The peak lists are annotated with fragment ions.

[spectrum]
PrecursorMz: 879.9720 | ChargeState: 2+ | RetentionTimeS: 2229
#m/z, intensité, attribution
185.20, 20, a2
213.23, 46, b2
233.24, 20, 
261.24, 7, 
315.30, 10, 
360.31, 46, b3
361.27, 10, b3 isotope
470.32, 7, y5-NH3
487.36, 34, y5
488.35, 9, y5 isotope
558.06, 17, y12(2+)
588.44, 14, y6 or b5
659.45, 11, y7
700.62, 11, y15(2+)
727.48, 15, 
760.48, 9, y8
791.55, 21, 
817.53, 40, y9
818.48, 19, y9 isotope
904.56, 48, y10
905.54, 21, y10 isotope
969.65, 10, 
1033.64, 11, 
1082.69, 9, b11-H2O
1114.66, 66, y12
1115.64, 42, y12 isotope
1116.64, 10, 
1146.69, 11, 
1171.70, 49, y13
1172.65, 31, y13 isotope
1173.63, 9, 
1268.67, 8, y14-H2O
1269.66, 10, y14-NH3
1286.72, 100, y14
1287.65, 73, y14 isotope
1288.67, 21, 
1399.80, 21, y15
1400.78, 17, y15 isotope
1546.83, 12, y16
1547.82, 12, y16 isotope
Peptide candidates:
* IVFIN(deam)GPLSGTATPTGGR (fairly confident, 95%)
Molecular formula: C78H127N21O25
Monoisotopic mass: 1757.9312 Da
Precursor mass error: -1.0 ppm
Observed mass: 1757.929 Da

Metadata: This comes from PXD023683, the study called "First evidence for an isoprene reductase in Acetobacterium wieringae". Enzyme used for proteolysis: trypsin. For these measurements the instrument was Orbitrap Fusion Lumos and fragmentation was done by HCD. MS2 resolution: low (0.5 m/z tolerance).